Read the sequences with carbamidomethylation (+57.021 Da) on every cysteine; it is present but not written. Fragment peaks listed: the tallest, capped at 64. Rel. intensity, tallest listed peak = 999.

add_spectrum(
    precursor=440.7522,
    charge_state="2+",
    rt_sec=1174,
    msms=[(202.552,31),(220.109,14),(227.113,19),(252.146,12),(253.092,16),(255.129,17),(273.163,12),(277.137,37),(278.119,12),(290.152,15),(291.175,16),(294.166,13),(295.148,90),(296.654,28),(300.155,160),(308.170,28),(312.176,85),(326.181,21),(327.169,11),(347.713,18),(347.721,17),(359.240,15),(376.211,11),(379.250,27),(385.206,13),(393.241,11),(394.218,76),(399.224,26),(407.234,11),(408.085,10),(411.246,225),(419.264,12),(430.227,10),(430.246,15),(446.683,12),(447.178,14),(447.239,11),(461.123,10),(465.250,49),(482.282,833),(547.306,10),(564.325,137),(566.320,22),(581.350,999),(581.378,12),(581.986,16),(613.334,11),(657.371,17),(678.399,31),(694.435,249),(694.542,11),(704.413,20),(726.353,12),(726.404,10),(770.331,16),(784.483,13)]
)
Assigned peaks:
312.176  y2 +HR
411.246  y3 +V
482.282  y4 +A
581.350  y5 +V
291.175  y5++
694.435  y6 +I
347.721  y6++
300.155  b3 +DAI
399.224  b4 +V
294.166  y2-H2O
295.148  y2-NH3
394.218  y3-NH3
465.250  y4-NH3
564.325  y5-NH3
308.170  AVH internal
Best hit: DAIVAVHR (almost certain)
Theoretical neutral mass: 879.4926 Da | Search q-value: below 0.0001 | Organism: Caulobacter vibrioides | Precursor neutral mass: 879.490 Da | Order taken from the database: D1-A2, H7-R8

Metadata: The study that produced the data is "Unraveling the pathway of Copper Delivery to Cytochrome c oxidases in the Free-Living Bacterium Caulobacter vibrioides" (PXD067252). Organism: Caulobacter vibrioides NA1000. Sample details: strain: NA1000; material: whole cells. The digest was prepared with trypsin. Spectrometer: timsTOF Pro.